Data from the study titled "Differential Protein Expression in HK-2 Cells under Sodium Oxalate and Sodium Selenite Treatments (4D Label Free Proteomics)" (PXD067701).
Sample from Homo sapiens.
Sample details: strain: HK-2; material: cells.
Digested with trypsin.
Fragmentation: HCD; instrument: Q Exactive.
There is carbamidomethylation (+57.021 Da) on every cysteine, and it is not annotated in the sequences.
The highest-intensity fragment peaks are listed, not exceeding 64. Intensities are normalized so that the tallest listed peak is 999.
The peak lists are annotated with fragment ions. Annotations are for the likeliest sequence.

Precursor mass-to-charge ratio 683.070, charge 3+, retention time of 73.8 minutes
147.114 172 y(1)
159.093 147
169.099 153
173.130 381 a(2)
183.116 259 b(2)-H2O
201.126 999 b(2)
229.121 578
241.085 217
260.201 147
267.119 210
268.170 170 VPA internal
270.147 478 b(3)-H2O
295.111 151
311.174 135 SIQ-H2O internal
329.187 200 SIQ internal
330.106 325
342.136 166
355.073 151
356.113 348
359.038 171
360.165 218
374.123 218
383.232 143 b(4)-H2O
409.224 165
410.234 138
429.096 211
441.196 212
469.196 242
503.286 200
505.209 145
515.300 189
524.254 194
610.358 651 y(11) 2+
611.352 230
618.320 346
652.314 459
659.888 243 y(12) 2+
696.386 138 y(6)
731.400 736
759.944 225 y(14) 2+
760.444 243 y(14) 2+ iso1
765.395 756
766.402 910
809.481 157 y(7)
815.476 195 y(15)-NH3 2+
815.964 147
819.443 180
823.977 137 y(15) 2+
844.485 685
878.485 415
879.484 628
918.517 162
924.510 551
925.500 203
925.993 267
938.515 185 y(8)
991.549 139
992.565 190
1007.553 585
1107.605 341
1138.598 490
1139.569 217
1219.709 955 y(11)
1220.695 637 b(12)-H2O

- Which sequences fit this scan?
  ISSIQSIVPALEIANAHRK, confident, 99%

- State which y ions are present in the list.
  y1, y6, y7, y8, y11, y12, y14 and y15.